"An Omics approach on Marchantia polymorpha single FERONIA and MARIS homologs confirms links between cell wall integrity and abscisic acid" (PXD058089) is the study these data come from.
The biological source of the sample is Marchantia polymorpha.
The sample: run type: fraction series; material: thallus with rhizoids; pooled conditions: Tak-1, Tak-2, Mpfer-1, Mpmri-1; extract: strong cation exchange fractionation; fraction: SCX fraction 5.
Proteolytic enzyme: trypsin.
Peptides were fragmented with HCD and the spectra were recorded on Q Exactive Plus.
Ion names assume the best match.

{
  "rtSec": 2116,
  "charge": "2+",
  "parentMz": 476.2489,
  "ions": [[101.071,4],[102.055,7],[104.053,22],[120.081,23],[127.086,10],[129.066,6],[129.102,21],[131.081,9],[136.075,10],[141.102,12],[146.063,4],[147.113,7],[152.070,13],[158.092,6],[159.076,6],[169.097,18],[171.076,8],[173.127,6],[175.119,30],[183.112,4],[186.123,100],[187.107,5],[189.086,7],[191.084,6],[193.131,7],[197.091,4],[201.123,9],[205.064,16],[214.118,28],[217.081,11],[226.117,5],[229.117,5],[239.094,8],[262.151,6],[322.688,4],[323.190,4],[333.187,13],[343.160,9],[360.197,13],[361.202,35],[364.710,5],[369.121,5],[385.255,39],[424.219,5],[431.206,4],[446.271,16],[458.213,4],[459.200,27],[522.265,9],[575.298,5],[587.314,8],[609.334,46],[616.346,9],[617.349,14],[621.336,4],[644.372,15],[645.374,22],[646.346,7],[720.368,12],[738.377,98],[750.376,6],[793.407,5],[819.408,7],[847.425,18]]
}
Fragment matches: 175.12: y(1) | 262.15: y(2) | 333.19: y(3) | 446.27: y(4) | 609.33: y(5) | 738.38: y(6) | 214.12: b(2) | 343.16: b(3) | 158.09: y(1)-NH3 | 720.37: y(6)-H2O | 197.09: b(2)-NH3 | 186.12: a(2) | 131.08: AS-CO internal | 159.08: AS internal | 201.12: VE-CO internal | 229.12: VE internal | 102.06: E immonium | 136.08: Y immonium
Ranked matches:
1. NVEYLASR, probability 99%
Modifications: none | Theoretical neutral mass: 950.4821 Da | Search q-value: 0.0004 | Protein match: Serine decarboxylase (AXG93_1420s1010, A0A176VWP5) | Species: Marchantia polymorpha | Observed mass: 950.483 Da | Order not fixed by the main ion series: N1-V2